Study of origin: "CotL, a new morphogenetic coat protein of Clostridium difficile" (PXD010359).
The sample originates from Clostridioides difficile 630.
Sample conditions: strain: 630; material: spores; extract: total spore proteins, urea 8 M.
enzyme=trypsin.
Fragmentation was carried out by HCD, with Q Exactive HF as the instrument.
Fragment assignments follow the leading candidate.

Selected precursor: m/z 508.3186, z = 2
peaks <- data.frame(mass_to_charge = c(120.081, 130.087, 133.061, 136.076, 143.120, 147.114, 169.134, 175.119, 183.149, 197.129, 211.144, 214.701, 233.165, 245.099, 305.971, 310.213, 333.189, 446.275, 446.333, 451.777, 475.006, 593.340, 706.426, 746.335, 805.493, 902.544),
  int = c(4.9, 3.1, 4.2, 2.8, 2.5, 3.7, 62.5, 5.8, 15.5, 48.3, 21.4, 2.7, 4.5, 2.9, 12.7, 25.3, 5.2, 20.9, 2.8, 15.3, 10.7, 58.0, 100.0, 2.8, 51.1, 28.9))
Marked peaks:
mz,ion
175.119,y1 +R
333.189,y3 +SA
446.275,y4 +L
593.340,y5 +F
706.426,y6 +I
805.493,y7 +V
902.544,y8 +P
451.777,y8^2
211.144,b2 +IP
310.213,b3 +V
183.149,a2
169.134,int. PV-28
197.129,int. PV
120.081,immonium F
Call: IPVIFLSAR
P(correct): 99%
Chemical formula: C49H82N12O11
Monoisotopic mass: 1014.6226 Da
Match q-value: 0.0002
Protein match: Stage 0 sporulation protein A homolog (CD630_06680, Q189L4)
Position in protein: 81-89
Protein's organism: Clostridioides difficile
Order taken from the database: S7-A8